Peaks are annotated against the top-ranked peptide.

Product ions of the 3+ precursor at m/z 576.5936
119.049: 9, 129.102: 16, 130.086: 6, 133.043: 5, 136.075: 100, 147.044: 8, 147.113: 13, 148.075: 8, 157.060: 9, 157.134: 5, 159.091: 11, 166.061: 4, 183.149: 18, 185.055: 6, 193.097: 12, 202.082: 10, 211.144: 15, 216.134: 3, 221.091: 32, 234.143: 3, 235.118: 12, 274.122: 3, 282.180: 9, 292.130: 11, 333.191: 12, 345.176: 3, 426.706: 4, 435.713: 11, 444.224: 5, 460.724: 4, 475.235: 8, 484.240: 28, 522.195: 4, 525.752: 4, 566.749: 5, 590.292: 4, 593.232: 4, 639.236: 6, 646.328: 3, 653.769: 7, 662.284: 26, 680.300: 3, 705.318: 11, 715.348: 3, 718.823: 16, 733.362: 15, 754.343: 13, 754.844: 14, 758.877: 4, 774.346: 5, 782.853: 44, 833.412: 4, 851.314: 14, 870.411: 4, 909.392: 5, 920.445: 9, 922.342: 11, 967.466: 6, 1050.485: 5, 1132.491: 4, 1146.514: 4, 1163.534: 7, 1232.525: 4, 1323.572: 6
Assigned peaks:
147.113	y1 +K
333.191	y2 +W
590.292	y4 +EQ
705.318	y5 +D
833.412	y6 +K
920.445	y7 +S
460.724	y7²⁺
1163.534	y9 +NE
662.284	y10²⁺ +C(cam)
718.823	y11²⁺ +L
754.343	y12²⁺ +A
782.853	y13²⁺ +G
221.091	b2 +YG
292.130	b3 +A
129.102	y1-H2O
130.086	y1-NH3
444.224	y3-NH3
653.769	y10-NH3²⁺
774.346	y13-NH3²⁺
193.097	a2
216.134	internal SK
274.122	internal LC(cam)
345.176	internal ESK
133.043	imm C(cam)
136.075	imm Y
159.091	imm W
754.844	y12²⁺ M+1
Call: YGALC(cam)NESKDEQWK [0.99]
Formula: C74H110N20O26S
Mass error: -1.8 ppm
Explained intensity: 59%
Bonds covered: 11 of 13
Species: Homo sapiens
Measured neutral mass: 1726.759 Da
Residues the ladder does not order: N6-E7, E11-Q12

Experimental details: Organism(s): Homo sapiens. The sample: strain: K562; treatment: none (nuclear proteome); extract: nuclear extract, FASP digest; method: label-free, SAX fractionation; fraction: SAX pH 6. Digestion: trypsin. The fragments were produced by HCD.